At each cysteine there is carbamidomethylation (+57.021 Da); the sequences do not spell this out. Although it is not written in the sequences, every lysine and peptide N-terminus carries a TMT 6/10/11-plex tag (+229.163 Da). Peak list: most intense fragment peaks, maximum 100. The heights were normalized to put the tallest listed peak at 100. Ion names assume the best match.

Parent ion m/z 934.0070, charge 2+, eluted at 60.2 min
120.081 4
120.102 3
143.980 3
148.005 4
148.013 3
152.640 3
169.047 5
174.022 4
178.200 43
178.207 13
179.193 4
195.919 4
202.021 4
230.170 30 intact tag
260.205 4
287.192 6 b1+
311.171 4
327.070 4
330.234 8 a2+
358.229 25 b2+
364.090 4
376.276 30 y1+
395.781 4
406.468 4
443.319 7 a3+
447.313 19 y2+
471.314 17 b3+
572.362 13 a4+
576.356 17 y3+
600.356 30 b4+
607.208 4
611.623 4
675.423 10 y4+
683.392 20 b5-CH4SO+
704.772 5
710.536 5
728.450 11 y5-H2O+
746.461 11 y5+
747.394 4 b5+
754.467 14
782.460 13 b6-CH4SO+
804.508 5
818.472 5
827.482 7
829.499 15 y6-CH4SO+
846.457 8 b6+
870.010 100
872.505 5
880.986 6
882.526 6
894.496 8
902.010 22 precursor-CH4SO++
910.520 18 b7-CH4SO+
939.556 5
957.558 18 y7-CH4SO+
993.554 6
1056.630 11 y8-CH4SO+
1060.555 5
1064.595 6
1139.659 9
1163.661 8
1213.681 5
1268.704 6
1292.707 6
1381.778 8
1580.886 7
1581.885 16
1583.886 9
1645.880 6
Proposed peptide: GALEM(+15.99)VQM(+15.99)AVEAK
P(correct): 0.99
PTMs: oxidation on M5 and oxidation on M8
Explained intensity: 48%
Protein match: Trafficking protein particle complex subunit 3 (Trappc3, O55013)
Residues: 137-149
Species: Mus musculus
Neutral mass: 1865.999 Da

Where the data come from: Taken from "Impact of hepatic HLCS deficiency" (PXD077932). Species of origin: Mus musculus. Sample details: run type: fraction series; material: liver; genotype: Hlcs floxed; time: 24 h fasted; tmt mix: eGFP-injected control and iCre-injected Hlcs liver knockout; fraction: 4. Protease used: trypsin. Acquired on Orbitrap Fusion Lumos with HCD.